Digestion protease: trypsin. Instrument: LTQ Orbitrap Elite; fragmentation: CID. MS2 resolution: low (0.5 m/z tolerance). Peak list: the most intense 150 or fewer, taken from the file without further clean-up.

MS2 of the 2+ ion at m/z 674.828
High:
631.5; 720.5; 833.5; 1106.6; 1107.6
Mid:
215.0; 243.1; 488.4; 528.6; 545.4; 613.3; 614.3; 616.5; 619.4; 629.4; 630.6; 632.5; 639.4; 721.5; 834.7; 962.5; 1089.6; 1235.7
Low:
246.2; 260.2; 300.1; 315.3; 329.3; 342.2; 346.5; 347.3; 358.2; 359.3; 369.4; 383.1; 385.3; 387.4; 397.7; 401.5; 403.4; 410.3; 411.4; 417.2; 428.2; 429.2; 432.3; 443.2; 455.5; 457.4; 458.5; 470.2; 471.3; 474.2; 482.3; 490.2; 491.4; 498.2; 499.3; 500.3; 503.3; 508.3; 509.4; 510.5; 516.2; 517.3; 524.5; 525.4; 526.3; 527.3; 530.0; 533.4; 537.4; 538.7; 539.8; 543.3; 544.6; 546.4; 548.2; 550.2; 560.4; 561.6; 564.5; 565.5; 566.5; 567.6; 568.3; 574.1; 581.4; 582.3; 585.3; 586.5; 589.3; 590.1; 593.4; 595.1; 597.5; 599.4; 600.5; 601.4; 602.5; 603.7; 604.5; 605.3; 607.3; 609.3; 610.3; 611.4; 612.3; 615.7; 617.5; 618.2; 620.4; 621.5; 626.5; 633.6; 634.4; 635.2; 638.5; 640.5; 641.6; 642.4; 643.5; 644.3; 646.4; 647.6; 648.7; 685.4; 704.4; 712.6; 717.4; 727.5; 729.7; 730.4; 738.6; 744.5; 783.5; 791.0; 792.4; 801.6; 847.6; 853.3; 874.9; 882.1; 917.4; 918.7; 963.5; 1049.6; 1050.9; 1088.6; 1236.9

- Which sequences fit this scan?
  IEGSEITEDDIK
Est. probability: 0.99
Other contenders: nothing close

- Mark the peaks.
  - 1106.6: y10
- 720.5: y6
- 1107.6: y10+i
- 833.5: y7
- 488.4: a5
- 721.5: y6+i
- 962.5: y8
- 619.4: y5
- 834.7: y7+i
- 629.4: b6
- 243.1: b2
- 1089.6: b10 or y10-NH3
- 1235.7: y11
- 490.2: y4
- 516.2: b5
- 498.2: b5-H2O
- 1088.6: y10-H2O
- 611.4: b6-H2O
- 730.4: b7
- 963.5: y8+i
- 1049.6: y9
- 620.4: y5+i
- 260.2: y2
- 300.1: b3
- 358.2: y3-NH3
- 491.4: y4+i

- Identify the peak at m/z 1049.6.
  Peak at m/z 1049.6, assigned y9: the last 9 residues (SEITEDDIK), charge 1+.

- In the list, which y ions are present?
  y2, y4, y5, y6, y7, y8, y9, y10 and y11.